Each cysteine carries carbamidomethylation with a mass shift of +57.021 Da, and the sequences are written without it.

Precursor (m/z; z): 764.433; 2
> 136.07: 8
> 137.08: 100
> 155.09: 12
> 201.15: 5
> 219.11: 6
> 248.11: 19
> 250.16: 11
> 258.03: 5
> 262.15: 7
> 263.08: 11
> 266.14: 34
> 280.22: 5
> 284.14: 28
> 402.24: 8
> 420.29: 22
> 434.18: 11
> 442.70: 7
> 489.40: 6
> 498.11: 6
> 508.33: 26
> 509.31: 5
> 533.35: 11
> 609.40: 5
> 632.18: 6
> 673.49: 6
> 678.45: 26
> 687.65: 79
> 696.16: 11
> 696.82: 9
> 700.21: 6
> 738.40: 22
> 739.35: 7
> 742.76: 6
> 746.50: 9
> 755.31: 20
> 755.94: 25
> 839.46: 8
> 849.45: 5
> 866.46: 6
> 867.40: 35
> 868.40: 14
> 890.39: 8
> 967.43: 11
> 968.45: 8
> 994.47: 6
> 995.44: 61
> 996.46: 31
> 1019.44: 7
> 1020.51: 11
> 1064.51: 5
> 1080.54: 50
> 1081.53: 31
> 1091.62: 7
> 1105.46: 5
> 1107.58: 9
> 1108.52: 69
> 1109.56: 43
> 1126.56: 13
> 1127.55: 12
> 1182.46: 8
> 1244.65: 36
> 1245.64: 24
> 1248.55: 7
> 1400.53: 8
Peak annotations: 137.08 [y_1-H2O], 687.65 [b_11 2+], 1108.52 [b_9], 995.44 [b_8], 1109.56 [b_9 M+1], 1244.65 [b_10], 867.40 [b_7], 266.14 [y_2-H2O], 996.46 [b_8 M+1], 284.14 [y_2], 508.33 [b_4], 1245.64 [b_10 M+1], 738.40 [b_6], 420.29 [y_3], 755.31 [precursor-H2O 2+], 868.40 [b_7 M+1], 155.09 [y_1], 1020.51 [y_8], 263.08 [b_2-NH3], 967.43 [a_8], 434.18 [b_7 2+], 533.35 [y_4], 402.24 [y_3-H2O], 839.46 [a_7], 739.35 [b_6 M+1], 1248.55 [y_10], 262.15 [b_2-H2O], 1091.62 [b_9-NH3], 849.45 [b_7-H2O], 609.40 [b_5], 280.22 [b_2], 509.31 [b_4 M+1]
Leading candidate: IR(+10.01)LDTEEQLK(+8.01)EK(+8.01), confident
Protein: Polyribonucleotide nucleotidyltransferase 1, mitochondrial (PNPT1, Q8TCS8); Order not shown by the fragments: I1-R2, L3-D4

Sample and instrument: Organism: Homo sapiens. The spectra were recorded on Orbitrap Fusion. Fragment masses are of low resolution, good to about 0.5 m/z.